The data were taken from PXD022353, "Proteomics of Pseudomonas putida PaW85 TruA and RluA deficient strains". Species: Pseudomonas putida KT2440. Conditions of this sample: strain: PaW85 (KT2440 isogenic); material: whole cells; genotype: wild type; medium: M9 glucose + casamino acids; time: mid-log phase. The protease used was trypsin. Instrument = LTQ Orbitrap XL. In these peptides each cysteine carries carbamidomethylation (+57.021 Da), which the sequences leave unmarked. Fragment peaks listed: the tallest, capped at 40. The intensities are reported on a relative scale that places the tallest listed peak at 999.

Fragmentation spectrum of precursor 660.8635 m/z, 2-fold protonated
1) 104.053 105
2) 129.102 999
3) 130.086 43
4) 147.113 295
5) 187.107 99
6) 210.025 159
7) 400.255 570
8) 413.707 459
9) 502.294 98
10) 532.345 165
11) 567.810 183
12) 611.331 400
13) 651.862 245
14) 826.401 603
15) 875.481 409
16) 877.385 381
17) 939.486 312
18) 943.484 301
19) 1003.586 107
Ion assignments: 147.113: y1+ +K, 532.345: y5+, 875.481: y8+ +DID, 1003.586: y9+ +K, 502.294: y9++, 567.810: y10++ +M, 611.331: y11++ +S, 187.107: b2+ +VS, 129.102: y1-H2O+, 130.086: y1-NH3+, 651.862: parent-H2O++, 104.053: imm(M)
Match: VSMKDIDKGSLK 0.99
Calculated mass: 1319.7119 Da; Explained intensity: 53%; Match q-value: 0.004; Residues whose order the peaks leave open: D5-D7, K8-L11